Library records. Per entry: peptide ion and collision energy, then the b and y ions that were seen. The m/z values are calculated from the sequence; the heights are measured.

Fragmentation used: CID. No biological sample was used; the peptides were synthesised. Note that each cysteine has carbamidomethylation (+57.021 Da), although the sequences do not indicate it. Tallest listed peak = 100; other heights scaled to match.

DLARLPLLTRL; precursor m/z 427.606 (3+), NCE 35
	132.102; 2% <y1>
	195.129; 1% <y3++>
	228.632; 2% <b4++>
	229.118; 16% <b2>
	251.671; 6% <y4++>
	285.174; 3% <b5++>
	288.203; 1% <y2>
	300.155; 2% <b3>
	308.213; 1% <y5++>
	333.700; 32% <b6++>
	356.739; 23% <y6++>
	389.251; 27% <y3>
	390.242; 30% <b7++>
	413.281; 6% <y7++>
	446.784; 15% <b8++>
	456.257; 4% <b4>
	491.332; 6% <y8++>
	497.308; 2% <b9++>
	502.335; 46% <y4>
	526.851; 100% <y9++>
	569.341; 11% <b5>
	575.359; 2% <b10++>
	583.393; 5% <y10++>
	615.419; 7% <y5>
	666.393; 1% <b6>
	712.472; 3% <y6>
	779.477; 7% <b7>
	825.556; 1% <y7>
	892.561; 1% <b8>

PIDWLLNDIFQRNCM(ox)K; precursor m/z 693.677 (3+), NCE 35
	211.144; 2% <b2>
	294.148; 1% <y2>
	326.171; 6% <b3>
	362.665; 1% <y5++>
	426.694; 1% <y6++>
	454.179; 1% <y3>
	500.229; 1% <y7++>
	512.250; 3% <b4>
	556.771; 7% <y8++>
	568.222; 1% <y4>
	614.284; 1% <y9++>
	625.334; 4% <b5>
	671.306; 10% <y10++>
	724.323; 1% <y5>
	727.848; 21% <y11++>
	738.419; 2% <b6>
	756.404; 1% <b12++>
	784.390; 17% <y12++>
	813.425; 1% <b13++>
	852.381; 1% <y6>
	852.461; 1% <b7>
	877.429; 22% <y13++>
	934.943; 100% <y14++>
	966.958; 1% <b15++>
	967.488; 2% <b8>
	991.485; 14% <y15++>
	999.450; 1% <y7>
	1080.572; 1% <b9>
	1112.534; 1% <y8>
	1227.561; 1% <y9>
	1227.641; 1% <b10>
	1341.604; 1% <y10>
	1355.699; 1% <b11>
	1454.688; 1% <y11>
	1511.801; 1% <b12>

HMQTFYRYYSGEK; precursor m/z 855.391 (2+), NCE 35
	269.107; 21% <b2>
	276.155; 1% <y2>
	333.177; 4% <y3>
	397.165; 5% <b3>
	420.209; 15% <y4>
	482.727; 1% <b7++>
	498.213; 3% <b4>
	533.254; 1% <y8++>
	583.272; 10% <y5>
	606.788; 1% <y9++>
	645.281; 14% <b5>
	645.790; 14% <b9++>
	657.312; 2% <y10++>
	689.306; 9% <b10++>
	717.817; 11% <b11++>
	721.341; 18% <y11++>
	746.336; 11% <y6>
	782.338; 100% <b12++>
	786.861; 66% <y12++>
	808.345; 7% <b6>
	902.437; 14% <y7>
	964.446; 11% <b7>
	1065.500; 18% <y8>
	1127.509; 9% <b8>
	1212.568; 15% <y9>
	1290.572; 18% <b9>
	1313.616; 34% <y10>
	1377.604; 8% <b10>
	1434.626; 4% <b11>
	1441.675; 37% <y11>
	1563.669; 5% <b12>
	1572.715; 6% <y12>

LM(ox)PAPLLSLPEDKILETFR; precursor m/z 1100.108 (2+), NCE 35
	322.187; 1% <y2>
	358.180; 1% <b3>
	423.235; 1% <y3>
	429.217; 3% <b4>
	526.269; 1% <b5>
	552.278; 1% <y4>
	624.335; 1% <y10++>
	639.353; 2% <b6>
	665.362; 2% <y5>
	711.389; 1% <b13++>
	724.393; 1% <y12++>
	752.438; 3% <b7>
	767.931; 1% <b14++>
	778.446; 2% <y6>
	780.935; 1% <y13++>
	824.473; 1% <b15++>
	837.477; 1% <y14++>
	839.470; 3% <b8>
	886.004; 26% <y15++>
	906.541; 11% <y7>
	921.522; 2% <y16++>
	952.554; 8% <b9>
	970.049; 100% <y17++>
	1021.568; 4% <y8>
	1043.566; 5% <y18++>
	1049.606; 1% <b10>
	1150.610; 1% <y9>
	1178.649; 4% <b11>
	1247.663; 44% <y10>
	1293.676; 2% <b12>
	1360.747; 10% <y11>
	1421.771; 1% <b13>
	1447.779; 23% <y12>
	1534.855; 1% <b14>
	1560.863; 7% <y13>
	1647.939; 1% <b15>
	1673.947; 1% <y14>
	1771.000; 25% <y15>
	1776.982; 2% <b16>
	1842.037; 1% <y16>
	1878.029; 1% <b17>
	1939.090; 6% <y17>

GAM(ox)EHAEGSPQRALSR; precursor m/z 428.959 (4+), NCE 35
	129.066; 1% <b2>
	175.119; 1% <y1>
	201.463; 1% <y5+++>
	244.149; 1% <y6+++>
	262.151; 1% <y2>
	271.605; 1% <b5++>
	276.101; 1% <b3>
	276.500; 1% <y7+++>
	301.690; 1% <y5++>
	305.510; 1% <y8+++>
	307.124; 1% <b6++>
	324.518; 1% <y9+++>
	365.720; 1% <y6++>
	367.532; 1% <y10+++>
	371.645; 1% <b7++>
	391.211; 1% <y11+++>
	400.156; 1% <b8++>
	414.246; 2% <y7++>
	423.188; 1% <b12+++>
	436.897; 3% <y12+++>
	443.672; 1% <b9++>
	446.272; 1% <y4>
	446.867; 1% <b13+++>
	457.762; 1% <y8++>
	479.911; 12% <y13+++>
	484.561; 1% <b14+++>
	486.273; 5% <y9++>
	528.923; 100% <y14+++>
	542.203; 1% <b5>
	550.794; 1% <y10++>
	552.602; 1% <y15+++>
	556.227; 1% <b11++>
	586.313; 2% <y11++>
	613.240; 1% <b6>
	634.278; 1% <b12++>
	654.842; 1% <y12++>
	669.796; 1% <b13++>
	719.363; 1% <y13++>
	726.338; 1% <b14++>
	730.432; 1% <y6>
	742.282; 1% <b7>
	799.304; 1% <b8>
	828.400; 1% <y15++>
	886.336; 1% <b9>

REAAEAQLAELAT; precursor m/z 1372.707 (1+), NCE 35
	428.225; 3% <b4>
	504.266; 1% <y5>
	557.268; 29% <b5>
	628.305; 6% <b6>
	745.409; 1% <y7>
	756.363; 8% <b7>
	869.448; 7% <b8>
	940.485; 17% <b9>
	1016.526; 1% <y10>
	1069.527; 100% <b10>
	1087.563; 2% <y11>
	1182.611; 20% <b11>
	1253.648; 68% <b12>

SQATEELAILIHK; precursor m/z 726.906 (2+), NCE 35
	216.098; 9% <b2>
	284.172; 25% <y2>
	287.135; 11% <b3>
	388.183; 6% <b4>
	397.256; 33% <y3>
	468.797; 1% <y8++>
	510.340; 100% <y4>
	517.225; 5% <b5>
	533.319; 2% <y9++>
	583.843; 9% <y10++>
	619.361; 65% <y11++>
	623.424; 54% <y5>
	646.268; 9% <b6>
	653.854; 7% <b12++>
	683.390; 7% <y12++>
	694.461; 77% <y6>
	759.352; 12% <b7>
	807.545; 49% <y7>
	830.389; 31% <b8>
	936.588; 60% <y8>
	943.473; 51% <b9>
	1056.557; 36% <b10>
	1065.630; 46% <y9>
	1166.678; 52% <y10>
	1169.641; 24% <b11>
	1237.715; 66% <y11>
	1306.700; 27% <b12>